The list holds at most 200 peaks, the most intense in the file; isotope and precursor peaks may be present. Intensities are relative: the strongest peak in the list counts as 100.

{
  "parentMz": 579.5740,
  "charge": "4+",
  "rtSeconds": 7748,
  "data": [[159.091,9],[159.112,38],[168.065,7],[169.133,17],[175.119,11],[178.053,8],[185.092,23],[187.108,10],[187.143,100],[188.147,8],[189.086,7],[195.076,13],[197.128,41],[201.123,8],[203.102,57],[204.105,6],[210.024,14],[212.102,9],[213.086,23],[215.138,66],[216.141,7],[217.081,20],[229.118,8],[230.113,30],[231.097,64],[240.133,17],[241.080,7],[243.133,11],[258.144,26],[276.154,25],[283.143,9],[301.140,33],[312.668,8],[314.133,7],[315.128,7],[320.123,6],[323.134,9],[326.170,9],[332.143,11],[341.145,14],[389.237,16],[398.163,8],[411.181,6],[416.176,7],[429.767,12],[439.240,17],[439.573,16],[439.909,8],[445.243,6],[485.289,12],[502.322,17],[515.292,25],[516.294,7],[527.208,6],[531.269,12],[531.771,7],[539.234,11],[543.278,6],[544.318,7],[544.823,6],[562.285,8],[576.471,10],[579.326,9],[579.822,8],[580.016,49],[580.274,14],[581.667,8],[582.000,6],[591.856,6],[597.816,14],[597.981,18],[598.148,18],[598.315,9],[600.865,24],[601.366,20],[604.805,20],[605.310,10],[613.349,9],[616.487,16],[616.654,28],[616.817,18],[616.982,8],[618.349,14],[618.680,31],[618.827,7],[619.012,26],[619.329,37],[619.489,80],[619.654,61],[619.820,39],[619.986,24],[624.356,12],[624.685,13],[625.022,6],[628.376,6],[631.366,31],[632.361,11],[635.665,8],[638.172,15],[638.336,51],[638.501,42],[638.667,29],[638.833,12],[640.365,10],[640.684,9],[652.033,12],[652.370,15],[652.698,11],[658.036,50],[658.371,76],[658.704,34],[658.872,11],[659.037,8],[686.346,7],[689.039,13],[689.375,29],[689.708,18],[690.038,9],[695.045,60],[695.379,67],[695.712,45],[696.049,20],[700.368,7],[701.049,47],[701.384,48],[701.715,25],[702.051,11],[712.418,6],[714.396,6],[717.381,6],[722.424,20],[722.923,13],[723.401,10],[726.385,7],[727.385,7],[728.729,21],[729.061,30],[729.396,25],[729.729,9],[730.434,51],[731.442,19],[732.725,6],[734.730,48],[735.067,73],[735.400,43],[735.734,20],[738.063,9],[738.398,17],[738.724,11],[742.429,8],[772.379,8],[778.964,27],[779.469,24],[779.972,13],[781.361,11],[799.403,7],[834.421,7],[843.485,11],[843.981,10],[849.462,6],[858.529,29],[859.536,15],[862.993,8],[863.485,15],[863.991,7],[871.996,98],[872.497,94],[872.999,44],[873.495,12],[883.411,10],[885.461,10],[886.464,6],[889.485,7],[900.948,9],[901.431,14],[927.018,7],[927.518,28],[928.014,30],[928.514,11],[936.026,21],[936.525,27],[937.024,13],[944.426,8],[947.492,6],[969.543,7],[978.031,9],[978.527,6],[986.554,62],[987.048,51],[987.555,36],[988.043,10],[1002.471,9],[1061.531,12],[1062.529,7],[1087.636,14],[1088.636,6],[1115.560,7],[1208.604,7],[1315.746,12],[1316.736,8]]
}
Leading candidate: LTETQGELKDLTQKVELLEK
Match confidence: near certain, 99%
Modified residues: none
Formula: C101H175N25O36
Calculated monoisotopic mass: 2314.2632 Da
Error: +1.6 ppm
Explained intensity: 52%
Bonds covered: 17 of 19
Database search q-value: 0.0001
Neutral mass: 2314.267 Da
Residues whose order the peaks leave open: T12-Q13, E19-K20
Peak labels: {"187.143": "a2", "871.996": "y15++", "872.497": "y15++ 13C", "658.371": "y11++", "735.067": "y19+++ 13C", "215.138": "b2", "231.097": "int. TE", "986.554": "y17++", "203.102": "int. TE-CO", "730.434": "y6", "987.048": "y17++ 13C", "658.036": "y17+++", "734.730": "y19+++", "701.384": "y18+++ 13C", "701.049": "y18+++", "872.999": "y15++ 13C2", "735.400": "y19+++ 13C2", "197.128": "b2-H2O", "987.555": "y17++ 13C2", "631.366": "y5", "928.014": "y16-NH3++ 13C", "230.113": "int. TQ", "858.529": "y7", "927.518": "y16-NH3++", "936.525": "y16++ 13C", "778.964": "y13++", "258.144": "y2-H2O", "276.154": "y2", "701.715": "y18+++ 13C2", "779.469": "y13++ 13C", "600.865": "y10++", "213.086": "int. TE-H2O", "936.026": "y16++", "735.734": "y19+++ 13C3", "601.366": "y10++ 13C", "722.424": "y12++", "731.442": "y6 13C", "502.322": "y4", "389.237": "y3", "859.536": "y7 13C", "863.485": "y15-NH3++", "1087.636": "y9", "937.024": "y16++ 13C2", "624.685": "y16+++ 13C", "722.923": "y12++ 13C", "779.972": "y13++ 13C2", "624.356": "y16+++", "1315.746": "y11", "873.495": "y15++ 13C3", "429.767": "y7++", "658.872": "y11++ 13C", "928.514": "y16-NH3++ 13C2", "332.143": "int. TET", "702.051": "y18+++ 13C3", "843.485": "y14++", "243.133": "int. EL", "843.981": "y14++ 13C", "613.349": "y5-H2O", "212.102": "int. TQ-H2O", "326.170": "b3-H2O", "978.031": "y17-NH3++", "188.147": "a2 13C", "862.993": "y15-H2O++", "229.118": "int. DL", "581.667": "y15+++", "201.123": "int. DL-CO", "416.176": "int. ETQG", "863.991": "y15-NH3++ 13C", "544.318": "y9++", "927.018": "y16-H2O++", "1115.560": "b10", "314.133": "int. TET-H2O", "315.128": "int. QGE", "216.141": "b2 13C", "625.022": "y16+++ 13C2", "978.527": "y17-NH3++ 13C", "591.856": "y10-H2O++", "712.418": "y6-H2O", "544.823": "y9++ 13C", "204.105": "int. TE-CO 13C", "582.000": "y15+++ 13C", "1088.636": "y9 13C"}

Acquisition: Species in the dataset: Homo sapiens and Mus musculus. Protease: trypsin. The data come from Q Exactive.